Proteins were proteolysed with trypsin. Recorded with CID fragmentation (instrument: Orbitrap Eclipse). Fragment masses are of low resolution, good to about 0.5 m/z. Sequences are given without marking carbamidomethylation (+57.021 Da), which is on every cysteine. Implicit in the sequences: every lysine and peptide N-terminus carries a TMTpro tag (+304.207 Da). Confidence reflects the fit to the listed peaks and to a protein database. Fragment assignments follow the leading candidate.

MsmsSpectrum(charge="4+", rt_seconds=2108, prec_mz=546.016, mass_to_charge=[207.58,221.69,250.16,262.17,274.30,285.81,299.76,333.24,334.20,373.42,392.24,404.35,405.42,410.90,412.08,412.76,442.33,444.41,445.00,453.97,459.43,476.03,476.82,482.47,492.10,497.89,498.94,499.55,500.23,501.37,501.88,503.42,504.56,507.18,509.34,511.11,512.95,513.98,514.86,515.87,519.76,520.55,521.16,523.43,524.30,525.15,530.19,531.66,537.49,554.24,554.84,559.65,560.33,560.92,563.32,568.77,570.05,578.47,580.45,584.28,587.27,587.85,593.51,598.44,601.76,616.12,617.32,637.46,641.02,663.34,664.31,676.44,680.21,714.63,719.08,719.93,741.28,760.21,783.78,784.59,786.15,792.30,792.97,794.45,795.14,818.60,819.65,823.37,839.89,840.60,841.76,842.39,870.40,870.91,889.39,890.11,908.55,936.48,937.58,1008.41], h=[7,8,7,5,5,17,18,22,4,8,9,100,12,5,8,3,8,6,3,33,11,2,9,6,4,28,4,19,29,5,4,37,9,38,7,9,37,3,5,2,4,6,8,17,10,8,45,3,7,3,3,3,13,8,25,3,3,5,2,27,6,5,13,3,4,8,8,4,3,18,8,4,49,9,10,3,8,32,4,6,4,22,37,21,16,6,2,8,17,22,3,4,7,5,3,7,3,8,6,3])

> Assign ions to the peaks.
221.69 -> b1++, 262.17 -> y2, 299.76 -> b3++, 333.24 -> y3, 404.35 -> y4, 405.42 -> y4 isotope, 442.33 -> b1, 453.97 -> b9+++, 503.42 -> y5, 504.56 -> y5 isotope, 507.18 -> b10+++, 523.43 -> b6++, 580.45 -> b3-H2O, 593.51 -> b12+++, 598.44 -> b3, 617.32 -> b13+++, 637.46 -> y11++, 663.34 -> y6, 664.31 -> y6 isotope, 680.21 -> b9++, 719.08 -> y12++, 760.21 -> b10++, 823.37 -> y7, 839.89 -> b11++, 908.55 -> b5

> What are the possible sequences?
HGVFYHQGQCCVAASR
Reliability: 99%
Next best: -

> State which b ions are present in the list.
b1, b3, b5, b6, b9, b10, b11, b12 and b13.